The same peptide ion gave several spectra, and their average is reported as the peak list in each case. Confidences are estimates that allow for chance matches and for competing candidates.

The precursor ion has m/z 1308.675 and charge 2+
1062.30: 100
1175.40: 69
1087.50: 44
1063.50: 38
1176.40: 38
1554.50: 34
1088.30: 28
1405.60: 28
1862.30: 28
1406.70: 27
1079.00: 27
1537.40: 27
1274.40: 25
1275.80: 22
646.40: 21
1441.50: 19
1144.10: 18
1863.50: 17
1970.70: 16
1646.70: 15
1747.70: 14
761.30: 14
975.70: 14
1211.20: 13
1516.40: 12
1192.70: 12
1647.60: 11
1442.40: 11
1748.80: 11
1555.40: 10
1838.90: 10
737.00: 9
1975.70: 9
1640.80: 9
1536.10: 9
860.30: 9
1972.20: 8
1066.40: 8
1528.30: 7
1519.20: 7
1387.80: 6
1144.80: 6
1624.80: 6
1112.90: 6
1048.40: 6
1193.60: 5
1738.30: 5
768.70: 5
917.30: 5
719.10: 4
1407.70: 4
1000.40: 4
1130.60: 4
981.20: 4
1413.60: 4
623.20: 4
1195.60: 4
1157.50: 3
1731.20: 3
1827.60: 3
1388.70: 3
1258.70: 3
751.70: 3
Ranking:
1) TNNLPTLDTLQMVISDVDGTLLDK (0.99)
PTMs: none | Calculated mass: 2615.3364 Da
Annotation: y10 = 1062.30; y11 = 1175.40; y20 2+ = 1087.50; y10 isotope = 1063.50; y11 isotope = 1176.40; b14 = 1554.50; y13 = 1405.60; y13 isotope = 1406.70; y12 = 1274.40; y6 = 646.40; b13 = 1441.50; y21 2+ = 1144.10; b18 = 1970.70; y15 = 1646.70; y16 = 1747.70; y7 = 761.30; b11 = 1211.20; y15 isotope = 1647.60; b13 isotope = 1442.40; y16 isotope = 1748.80; b14 isotope = 1555.40; b7-NH3 = 737.00; y18 = 1975.70; y8 = 860.30; b10-NH3 = 1066.40; b15-NH3 = 1624.80; a13 = 1413.60; b6-H2O = 623.20; y11-H2O = 1157.50

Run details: The sample originates from Schizosaccharomyces pombe. Spectra were acquired by CID fragmentation. Low-resolution MS/MS; allow 0.5 m/z on fragment masses.